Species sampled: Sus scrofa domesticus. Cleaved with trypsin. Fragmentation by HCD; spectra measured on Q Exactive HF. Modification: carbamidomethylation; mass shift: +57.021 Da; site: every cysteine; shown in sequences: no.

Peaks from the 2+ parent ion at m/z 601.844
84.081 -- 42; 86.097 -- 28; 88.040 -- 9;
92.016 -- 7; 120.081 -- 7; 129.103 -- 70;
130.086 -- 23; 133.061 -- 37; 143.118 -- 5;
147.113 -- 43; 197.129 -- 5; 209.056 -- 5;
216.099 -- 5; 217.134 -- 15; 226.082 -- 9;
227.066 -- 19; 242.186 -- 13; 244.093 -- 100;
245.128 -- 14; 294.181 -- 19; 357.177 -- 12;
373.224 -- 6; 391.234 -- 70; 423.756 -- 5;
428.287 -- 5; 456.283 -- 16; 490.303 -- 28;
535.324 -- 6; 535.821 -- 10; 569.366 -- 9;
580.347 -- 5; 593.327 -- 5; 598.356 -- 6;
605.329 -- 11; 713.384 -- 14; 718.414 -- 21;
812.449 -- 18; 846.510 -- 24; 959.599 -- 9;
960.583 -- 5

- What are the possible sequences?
  DQLKIDVPFK
Reliability: 99%

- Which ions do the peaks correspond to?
  244.093	b2
391.234	y3
129.103	y1-18
147.113	y1
84.081	immonium K-17
86.097	immonium L/I
490.303	y4
846.510	y7
130.086	y1-17
718.414	y6
227.066	b2-17
294.181	y2
812.449	b7
456.283	internal KIDV
217.134	internal PF-28
713.384	b6
245.128	internal PF
242.186	internal LK
357.177	b3
605.329	y5
535.821	y9-17^2
959.599	y8
226.082	b2-18
88.040	a1
120.081	immonium F
598.356	b5
373.224	y3-18
535.324	y9-18^2
216.099	a2
593.327	p-17^2
197.129	internal VP
423.756	y7^2
580.347	b5-18

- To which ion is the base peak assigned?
  The identity of the m/z 244.093 peak is b2: the first 2 residues (DQ), charge 1+.

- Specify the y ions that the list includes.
  y1, y2, y3, y4, y5, y6, y7 and y8.

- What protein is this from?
  Titin (A0A480SN35), residues 20185 to 20194; the same sequence is also encoded elsewhere (other genes: 18).